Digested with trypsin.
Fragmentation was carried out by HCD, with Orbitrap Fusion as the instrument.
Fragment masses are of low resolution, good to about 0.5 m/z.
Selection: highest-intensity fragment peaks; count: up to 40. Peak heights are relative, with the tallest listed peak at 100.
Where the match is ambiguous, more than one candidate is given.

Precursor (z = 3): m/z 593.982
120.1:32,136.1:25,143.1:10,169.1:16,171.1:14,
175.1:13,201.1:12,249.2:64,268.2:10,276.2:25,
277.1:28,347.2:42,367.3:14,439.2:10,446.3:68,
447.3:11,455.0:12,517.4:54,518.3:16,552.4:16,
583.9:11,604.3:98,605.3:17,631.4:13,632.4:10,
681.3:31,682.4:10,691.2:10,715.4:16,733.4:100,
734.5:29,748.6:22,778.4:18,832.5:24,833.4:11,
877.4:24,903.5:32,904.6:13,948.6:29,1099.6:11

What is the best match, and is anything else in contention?
YLFGAEPVAVESAVATR, confident, 99%

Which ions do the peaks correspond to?
- immonium F, 120.1
- immonium Y, 136.1
- y1, 175.1
- a2, 249.2
- y2, 276.2
- b2, 277.1
- y3, 347.2
- y7(2+), 367.3
- b8(2+), 439.2
- y4, 446.3
- y4 isotope, 447.3
- y5, 517.4
- y5 isotope, 518.3
- b5, 552.4
- y6, 604.3
- y6 isotope, 605.3
- b6, 681.3
- b6 isotope, 682.4
- y7-H2O, 715.4
- y7, 733.4
- y7 isotope, 734.5
- b7, 778.4
- y8, 832.5
- y8 isotope, 833.4
- b8, 877.4
- y9, 903.5
- y9 isotope, 904.6
- b9, 948.6
- y11, 1099.6

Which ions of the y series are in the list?
y1, y2, y3, y4, y5, y6, y7, y8, y9 and y11.